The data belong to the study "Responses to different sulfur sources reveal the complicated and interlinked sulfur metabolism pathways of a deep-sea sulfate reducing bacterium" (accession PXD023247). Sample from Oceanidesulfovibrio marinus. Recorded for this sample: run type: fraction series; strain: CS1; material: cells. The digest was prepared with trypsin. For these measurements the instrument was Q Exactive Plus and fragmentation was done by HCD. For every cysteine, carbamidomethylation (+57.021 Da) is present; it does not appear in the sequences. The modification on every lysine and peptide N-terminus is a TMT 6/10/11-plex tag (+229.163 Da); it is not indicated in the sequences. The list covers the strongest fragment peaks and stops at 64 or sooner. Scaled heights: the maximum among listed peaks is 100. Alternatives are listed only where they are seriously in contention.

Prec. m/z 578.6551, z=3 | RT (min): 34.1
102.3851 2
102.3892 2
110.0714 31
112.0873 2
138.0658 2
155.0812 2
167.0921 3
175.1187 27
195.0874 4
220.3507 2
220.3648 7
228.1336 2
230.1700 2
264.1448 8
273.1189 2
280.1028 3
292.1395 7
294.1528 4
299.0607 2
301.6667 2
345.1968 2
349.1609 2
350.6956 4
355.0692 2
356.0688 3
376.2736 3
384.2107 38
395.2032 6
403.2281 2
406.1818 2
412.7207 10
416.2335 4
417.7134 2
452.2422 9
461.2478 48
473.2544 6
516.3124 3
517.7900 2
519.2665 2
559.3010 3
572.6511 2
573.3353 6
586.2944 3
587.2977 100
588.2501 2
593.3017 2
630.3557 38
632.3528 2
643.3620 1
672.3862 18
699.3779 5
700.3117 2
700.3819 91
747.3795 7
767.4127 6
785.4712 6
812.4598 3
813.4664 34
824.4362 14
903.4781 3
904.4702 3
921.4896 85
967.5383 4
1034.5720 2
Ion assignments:
H immonium	110.0714
R-NH3 immonium	112.0873
internal-PG	155.0812
internal-GH-CO	167.0921
y1+	175.1187
internal-GH	195.0874
internal-NL	228.1336
cleaved tag	230.1700
y2-NH3+	273.1189
internal-PGH	292.1395
b1+	345.1968
internal-PGHG	349.1609
y7++	384.2107
y3+	403.2281
internal-PGHGG	406.1818
y8++	412.7207
b2+	416.2335
y9-H2O++	452.2422
y9++	461.2478
b3+	473.2544
y4+	516.3124
y10++	517.7900
internal-PGHGGL	519.2665
a4+	559.3010
precursor-H2O+++	572.6511
y5+	573.3353
b4+	587.2977
y6+	630.3557
a5+	672.3862
b5+	700.3819
y7+	767.4127
a6+	785.4712
b6+	813.4664
y8+	824.4362
y9-H2O+	903.4781
y9-NH3+	904.4702
y9+	921.4896
b8+	967.5383
y10+	1034.5720
Proposed peptide: DAGNLLPGHGGLLDR 0.99
Molecular formula: C72[13C]4H125N22[15N]O23
Error: +0.7 ppm
Matched intensity: 89%
Bond coverage: 13 of 14
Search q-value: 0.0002
Neutral mass: 1732.943 Da
Stretches of unproven order: L13-D14